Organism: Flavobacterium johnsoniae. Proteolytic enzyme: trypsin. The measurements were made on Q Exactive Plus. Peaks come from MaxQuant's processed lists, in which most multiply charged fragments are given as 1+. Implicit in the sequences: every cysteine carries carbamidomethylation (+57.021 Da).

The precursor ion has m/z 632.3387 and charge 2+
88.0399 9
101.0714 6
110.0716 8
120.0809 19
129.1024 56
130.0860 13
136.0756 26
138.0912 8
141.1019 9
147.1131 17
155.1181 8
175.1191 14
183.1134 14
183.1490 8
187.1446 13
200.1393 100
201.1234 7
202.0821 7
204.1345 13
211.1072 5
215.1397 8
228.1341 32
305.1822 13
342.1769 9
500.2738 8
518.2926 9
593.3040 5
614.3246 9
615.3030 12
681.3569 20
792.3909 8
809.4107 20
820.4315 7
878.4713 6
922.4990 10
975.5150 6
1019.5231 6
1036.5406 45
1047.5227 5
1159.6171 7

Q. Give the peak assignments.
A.
147.1131,y1 +K
204.1345,y2 +G
305.1822,y3 +T
518.2926,y5 +NV
681.3569,y6 +Y
809.4107,y7 +Q
922.4990,y8 +L
1036.5406,y9 +N
228.1341,b2 +NI
342.1769,b3 +N
129.1024,y1-H2O
130.0860,y1-NH3
792.3909,y7-NH3
1019.5231,y9-NH3
211.1072,b2-NH3
200.1393,a2
183.1134,int VT-H2O
201.1234,int VT
101.0714,immonium Q
136.0756,immonium Y

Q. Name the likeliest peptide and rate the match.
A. NINLQYNVTGK
Posterior probability: 0.99

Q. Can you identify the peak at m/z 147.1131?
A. The peak at m/z 147.1131 is assigned to y1, which represents the last residue (K), charge 1+.

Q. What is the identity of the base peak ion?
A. m/z 200.1393 is assigned as a2, that is, the first 2 residues (NI), charge 1+, minus CO.

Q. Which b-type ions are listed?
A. b2 and b3.

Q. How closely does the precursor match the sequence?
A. The expected m/z is 632.3382, making the error +0.7 ppm.